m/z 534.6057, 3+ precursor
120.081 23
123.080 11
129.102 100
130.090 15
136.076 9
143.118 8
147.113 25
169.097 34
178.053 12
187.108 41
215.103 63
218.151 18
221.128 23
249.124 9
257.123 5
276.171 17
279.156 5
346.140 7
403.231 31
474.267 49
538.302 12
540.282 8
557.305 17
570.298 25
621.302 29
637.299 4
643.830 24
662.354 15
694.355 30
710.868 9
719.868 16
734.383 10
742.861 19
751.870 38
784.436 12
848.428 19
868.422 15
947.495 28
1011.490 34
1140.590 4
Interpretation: VDTFKYNLM(+15.99)AGGAAK [99%]
Formula: C71H112N18O22S
Calculated mass: 1600.7919 Da
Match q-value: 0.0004
From protein: Vitellogenin-A1 (LOC108714181, A0A1L8GLM1)
Residues: 635-649
Taxon: Xenopus laevis
Neutral mass: 1600.795 Da
Residues whose order the peaks leave open: G11-A13
Labelled peaks: 120.08 imm. F, 129.10 y_1-H2O, 136.08 imm. Y, 147.11 y_1, 187.11 a_2, 215.10 b_2, 218.15 y_2, 221.13 int. TF-CO, 249.12 int. TF, 257.12 int. AGGA, 276.17 int. FK, 403.23 y_5, 474.27 y_6, 538.30 y_11-CH4SO++, 540.28 int. TFKY, 557.31 y_7-CH4SO, 570.30 y_11++, 621.30 y_7, 643.83 y_12++, 662.35 y_13-CH4SO++, 694.36 y_13++, 719.87 y_14-CH4SO++, 734.38 y_8, 742.86 y_14-H2O++, 751.87 y_14++, 784.44 y_9-CH4SO, 848.43 y_9, 868.42 b_7, 947.50 y_10-CH4SO, 1011.49 y_10

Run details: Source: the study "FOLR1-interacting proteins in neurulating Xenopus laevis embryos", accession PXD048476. The sample was obtained from Xenopus laevis. Stage 16 embryo lysates; FOLR1 immunoprecipitation with cross-linked protein G beads; short SDS-PAGE run; in-gel trypsin digestion; nanoLC C18 separation on Q Exactive Plus; top 15 HCD data-dependent acquisition; X! Tandem search. The proteins were cleaved with trypsin.